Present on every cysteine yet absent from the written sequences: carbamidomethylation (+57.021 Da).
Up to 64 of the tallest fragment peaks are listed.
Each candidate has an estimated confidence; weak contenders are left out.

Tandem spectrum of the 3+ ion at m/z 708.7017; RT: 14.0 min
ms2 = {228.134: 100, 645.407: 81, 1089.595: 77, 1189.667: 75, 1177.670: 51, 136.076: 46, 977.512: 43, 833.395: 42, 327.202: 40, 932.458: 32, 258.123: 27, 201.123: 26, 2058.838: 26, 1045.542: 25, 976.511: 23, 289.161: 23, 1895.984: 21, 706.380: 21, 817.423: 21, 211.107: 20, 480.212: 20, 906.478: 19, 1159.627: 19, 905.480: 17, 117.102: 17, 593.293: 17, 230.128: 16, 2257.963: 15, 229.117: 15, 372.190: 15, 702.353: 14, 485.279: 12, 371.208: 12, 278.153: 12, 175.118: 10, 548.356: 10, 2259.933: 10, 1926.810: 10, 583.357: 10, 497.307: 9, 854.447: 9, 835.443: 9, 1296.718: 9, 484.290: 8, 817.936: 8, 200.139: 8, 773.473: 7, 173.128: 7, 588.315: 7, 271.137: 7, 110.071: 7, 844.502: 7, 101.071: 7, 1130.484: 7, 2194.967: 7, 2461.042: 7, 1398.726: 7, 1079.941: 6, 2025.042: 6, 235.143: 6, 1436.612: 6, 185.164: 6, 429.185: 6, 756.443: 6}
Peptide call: VEYVFGDHPLIQFQYIR, probability 90%
PTMs: none; Chemical formula: C102H146N24O26; Theoretical neutral mass: 2123.0840 Da; Mass error: -0.3 ppm; Backbone bonds with an ion: 6 of 16; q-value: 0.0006; Order not shown by the fragments: Y3-V4, F5-H8, P9-I11, Q12-I16
Peak labels: 101.071 = immonium Q, 110.071 = immonium H, 136.076 = immonium Y, 175.118 = y1, 201.123 = a2, 211.107 = b2-H2O, 229.117 = b2, 706.380 = y11-H2O++, 817.423 = y13++, 854.447 = y6, 1177.670 = y9, 1895.984 = y15, 2025.042 = y16

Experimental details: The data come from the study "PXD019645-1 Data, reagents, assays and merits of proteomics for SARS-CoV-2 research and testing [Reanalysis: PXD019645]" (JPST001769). Digestion was done with trypsin. The mass spectrometer was Orbitrap Fusion Lumos.